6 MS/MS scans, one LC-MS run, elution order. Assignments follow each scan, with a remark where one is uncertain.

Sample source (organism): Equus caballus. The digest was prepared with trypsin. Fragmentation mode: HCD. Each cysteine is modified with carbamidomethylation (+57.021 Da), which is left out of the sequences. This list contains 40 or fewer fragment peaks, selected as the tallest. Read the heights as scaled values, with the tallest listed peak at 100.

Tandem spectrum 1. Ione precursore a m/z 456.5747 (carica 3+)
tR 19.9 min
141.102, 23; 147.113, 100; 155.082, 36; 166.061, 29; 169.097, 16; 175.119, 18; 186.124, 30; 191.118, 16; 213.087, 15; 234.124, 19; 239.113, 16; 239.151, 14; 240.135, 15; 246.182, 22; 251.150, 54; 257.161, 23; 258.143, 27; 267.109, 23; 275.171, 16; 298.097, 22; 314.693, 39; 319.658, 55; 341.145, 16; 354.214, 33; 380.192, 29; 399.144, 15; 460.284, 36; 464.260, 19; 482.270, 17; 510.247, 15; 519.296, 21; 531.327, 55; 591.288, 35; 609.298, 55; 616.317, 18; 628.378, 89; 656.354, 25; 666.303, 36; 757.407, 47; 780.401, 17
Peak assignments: 147.113 y1; 275.171 y2; 460.284 y4; 531.327 y5; 628.378 y6; 314.693 y6²⁺; 251.150 b2; 380.192 b3; 609.298 b6; 257.161 y2-H2O; 258.143 y2-NH3; 591.288 b6-H2O; 141.102 int. PA-CO; 169.097 int. PA; 186.124 int. GK; 239.113 int. HE-CO; 267.109 int. HE; 354.214 int. PAGK; 482.270 int. PAGKQ
Candidate: IHEATGMPAGKQK
P(correct): 0.99
Theoretical neutral mass: 1366.7027 Da
Bonds covered: 8 of 12
Taxon: Equus caballus

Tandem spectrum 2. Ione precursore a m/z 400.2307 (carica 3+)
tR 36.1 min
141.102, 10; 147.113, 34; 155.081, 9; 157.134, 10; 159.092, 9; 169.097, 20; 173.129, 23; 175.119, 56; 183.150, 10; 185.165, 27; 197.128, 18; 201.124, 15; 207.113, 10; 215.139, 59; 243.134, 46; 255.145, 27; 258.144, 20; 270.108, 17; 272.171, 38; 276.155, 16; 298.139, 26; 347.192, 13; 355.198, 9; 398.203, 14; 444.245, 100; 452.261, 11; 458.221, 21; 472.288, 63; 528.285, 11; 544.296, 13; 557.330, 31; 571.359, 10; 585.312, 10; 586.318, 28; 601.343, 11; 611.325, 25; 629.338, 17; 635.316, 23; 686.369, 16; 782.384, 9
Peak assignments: none
Candidate: none found

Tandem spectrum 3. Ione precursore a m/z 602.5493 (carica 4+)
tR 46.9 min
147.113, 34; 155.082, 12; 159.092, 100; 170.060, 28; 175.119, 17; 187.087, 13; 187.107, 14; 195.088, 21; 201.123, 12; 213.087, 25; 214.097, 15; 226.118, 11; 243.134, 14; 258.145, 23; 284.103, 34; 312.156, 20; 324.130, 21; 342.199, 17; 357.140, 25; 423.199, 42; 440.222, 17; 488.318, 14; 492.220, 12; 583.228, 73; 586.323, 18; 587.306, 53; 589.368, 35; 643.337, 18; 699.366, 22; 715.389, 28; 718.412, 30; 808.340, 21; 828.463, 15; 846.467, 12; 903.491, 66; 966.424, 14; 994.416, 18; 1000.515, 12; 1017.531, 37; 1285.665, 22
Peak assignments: none
Candidate: no reliable match

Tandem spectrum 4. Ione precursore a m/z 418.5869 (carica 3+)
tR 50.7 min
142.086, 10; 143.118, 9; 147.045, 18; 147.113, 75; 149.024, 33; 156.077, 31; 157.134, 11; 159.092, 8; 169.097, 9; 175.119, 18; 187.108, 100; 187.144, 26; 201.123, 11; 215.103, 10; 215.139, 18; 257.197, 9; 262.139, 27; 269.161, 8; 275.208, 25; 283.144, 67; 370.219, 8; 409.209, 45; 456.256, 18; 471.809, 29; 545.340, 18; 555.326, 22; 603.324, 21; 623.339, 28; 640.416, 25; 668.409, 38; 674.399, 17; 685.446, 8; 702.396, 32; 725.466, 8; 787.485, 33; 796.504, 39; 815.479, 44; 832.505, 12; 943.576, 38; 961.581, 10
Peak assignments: none
Candidate: no confident match

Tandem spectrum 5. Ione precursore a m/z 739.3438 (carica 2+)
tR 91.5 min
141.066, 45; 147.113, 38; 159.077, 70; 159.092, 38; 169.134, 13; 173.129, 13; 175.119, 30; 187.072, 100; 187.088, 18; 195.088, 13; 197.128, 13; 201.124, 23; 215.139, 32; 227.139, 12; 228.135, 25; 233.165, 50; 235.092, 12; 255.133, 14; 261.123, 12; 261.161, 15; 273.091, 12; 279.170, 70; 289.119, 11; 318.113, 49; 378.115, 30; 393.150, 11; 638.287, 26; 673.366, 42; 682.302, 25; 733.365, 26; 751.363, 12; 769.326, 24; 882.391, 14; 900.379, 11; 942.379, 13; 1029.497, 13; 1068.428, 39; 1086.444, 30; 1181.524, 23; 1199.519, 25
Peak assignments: none
Candidate: not identified

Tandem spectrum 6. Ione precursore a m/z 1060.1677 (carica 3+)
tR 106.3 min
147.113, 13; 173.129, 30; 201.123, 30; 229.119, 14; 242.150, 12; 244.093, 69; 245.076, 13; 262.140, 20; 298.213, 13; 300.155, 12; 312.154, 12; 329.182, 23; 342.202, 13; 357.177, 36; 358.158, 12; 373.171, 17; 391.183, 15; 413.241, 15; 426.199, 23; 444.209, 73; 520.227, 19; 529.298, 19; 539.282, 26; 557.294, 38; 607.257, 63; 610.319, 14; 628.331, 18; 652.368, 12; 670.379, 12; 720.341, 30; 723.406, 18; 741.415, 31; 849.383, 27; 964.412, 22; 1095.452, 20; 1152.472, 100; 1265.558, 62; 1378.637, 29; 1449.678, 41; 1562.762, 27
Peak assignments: none
Candidate: no confident match
Seems to contain ions of: SLQDIIAILGMDELSEEDK, 2+, precursor 1060.03. Ions: 147.113 y1; 201.123 b2; 262.140 y2; 329.182 b3; 391.183 y3; 444.209 b4; 520.227 y4; 557.294 b5; 607.257 y5; 670.379 b6; 720.341 y6; 741.415 b7; 849.383 y7; 964.412 y8; 1095.452 y9; 1152.472 y10; 1265.558 y11; 1378.637 y12; 1449.678 y13; 1562.762 y14